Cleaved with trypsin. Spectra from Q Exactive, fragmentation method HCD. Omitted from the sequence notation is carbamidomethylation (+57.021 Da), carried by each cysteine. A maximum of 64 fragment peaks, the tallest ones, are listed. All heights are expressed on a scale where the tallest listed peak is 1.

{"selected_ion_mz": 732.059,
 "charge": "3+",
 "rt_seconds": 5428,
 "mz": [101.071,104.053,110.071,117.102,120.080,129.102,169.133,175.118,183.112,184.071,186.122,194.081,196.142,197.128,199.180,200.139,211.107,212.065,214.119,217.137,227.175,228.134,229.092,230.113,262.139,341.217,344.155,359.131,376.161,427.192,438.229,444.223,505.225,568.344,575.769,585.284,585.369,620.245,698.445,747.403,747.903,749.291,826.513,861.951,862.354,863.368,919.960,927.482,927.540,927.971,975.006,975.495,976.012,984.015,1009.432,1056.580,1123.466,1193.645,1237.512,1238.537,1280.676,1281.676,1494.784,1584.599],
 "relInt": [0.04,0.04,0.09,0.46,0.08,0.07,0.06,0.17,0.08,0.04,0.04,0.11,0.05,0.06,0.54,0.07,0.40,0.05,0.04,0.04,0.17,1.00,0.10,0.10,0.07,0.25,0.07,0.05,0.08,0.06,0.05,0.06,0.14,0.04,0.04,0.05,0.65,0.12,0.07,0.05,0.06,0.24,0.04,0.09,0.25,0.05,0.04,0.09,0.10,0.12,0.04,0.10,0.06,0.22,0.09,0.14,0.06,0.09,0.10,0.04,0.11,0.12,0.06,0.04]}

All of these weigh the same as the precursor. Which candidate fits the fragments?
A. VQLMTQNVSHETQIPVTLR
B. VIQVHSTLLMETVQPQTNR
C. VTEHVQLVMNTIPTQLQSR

Pick A, VQLMTQNVSHETQIPVTLR. Matched b and y ions by option: 12 for A, 3 for B and 1 for C.

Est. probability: 99%
Peak labels:
| m/z | ion |
|---|---|
| 228.134 | b2 |
| 585.369 | y5 |
| 211.107 | b2-NH3 |
| 341.217 | b3 |
| 984.015 | y17 2+ |
| 175.118 | y1 |
| 1281.676 | y11 isotope |
| 1280.676 | y11 |
| 975.495 | y17-NH3 2+ |
| 230.113 | int. TQ |
| 927.482 | y16 2+ |
| 861.951 | y15 2+ |
| 1193.645 | y10 |
| 110.071 | imm(H) |
| 698.445 | y6 |
| 200.139 | a2 |
| 344.155 | int. TQN |
| 747.903 | y13 2+ isotope |
| 197.128 | int. PV |
| 169.133 | int. PV-CO |
| 747.403 | y13 2+ |
| 568.344 | y5-NH3 |
| 104.053 | imm(M) |
| 214.119 | int. NV |
| 826.513 | y7 |
| 186.122 | y3-H2O 2+ |
| 975.006 | y17-H2O 2+ |
| 101.071 | imm(Q) |